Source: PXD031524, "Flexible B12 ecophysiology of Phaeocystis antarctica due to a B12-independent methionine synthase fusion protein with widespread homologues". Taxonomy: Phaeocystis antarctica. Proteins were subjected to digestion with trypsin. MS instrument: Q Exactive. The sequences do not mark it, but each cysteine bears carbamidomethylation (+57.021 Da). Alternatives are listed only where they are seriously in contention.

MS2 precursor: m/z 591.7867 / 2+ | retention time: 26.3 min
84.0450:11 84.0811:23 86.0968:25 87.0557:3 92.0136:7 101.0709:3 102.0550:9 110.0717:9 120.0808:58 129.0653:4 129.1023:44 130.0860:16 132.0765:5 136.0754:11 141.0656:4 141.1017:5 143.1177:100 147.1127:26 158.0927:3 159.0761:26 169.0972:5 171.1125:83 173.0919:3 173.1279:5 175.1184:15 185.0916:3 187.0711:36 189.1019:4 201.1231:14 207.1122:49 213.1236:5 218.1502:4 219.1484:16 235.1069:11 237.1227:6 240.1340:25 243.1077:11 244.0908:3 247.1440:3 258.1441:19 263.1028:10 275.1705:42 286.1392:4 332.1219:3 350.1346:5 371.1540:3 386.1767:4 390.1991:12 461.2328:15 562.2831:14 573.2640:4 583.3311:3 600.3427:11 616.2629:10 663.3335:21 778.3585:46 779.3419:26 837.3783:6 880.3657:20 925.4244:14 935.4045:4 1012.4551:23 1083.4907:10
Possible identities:
1) VASFDTTADGAK (0.99)
Molecular formula: C50H79N13O20
Monoisotopic mass: 1181.5564 Da
Error: +2.0 ppm
Intensity explained: 75%
Cleavages seen: 11 of 11
Neutral mass: 1181.559 Da
Assigned peaks: Imm-K-17 at 84.08 | int GA-28 at 101.07 | Imm-F at 120.08 | int GA at 129.07 | y1-18 at 129.10 | y1-17 at 130.09 | int AS-18 at 141.07 | a2 at 143.12 | y1 at 147.11 | int AS at 159.08 | b2 at 171.11 | int TA at 173.09 | int AD at 187.07 | y2-17 at 201.12 | int SF-28 at 207.11 | y2 at 218.15 | int SF at 235.11 | b3-18 at 240.13 | int ADG at 244.09 | b3 at 258.14 | int FD at 263.10 | y3 at 275.17 | int SFD-18 at 332.12 | int SFD at 350.13 | y4 at 390.20 | y5 at 461.23 | y6 at 562.28 | y7 at 663.33 | y8 at 778.36 | y9 at 925.42 | y10 at 1012.46 | y11 at 1083.49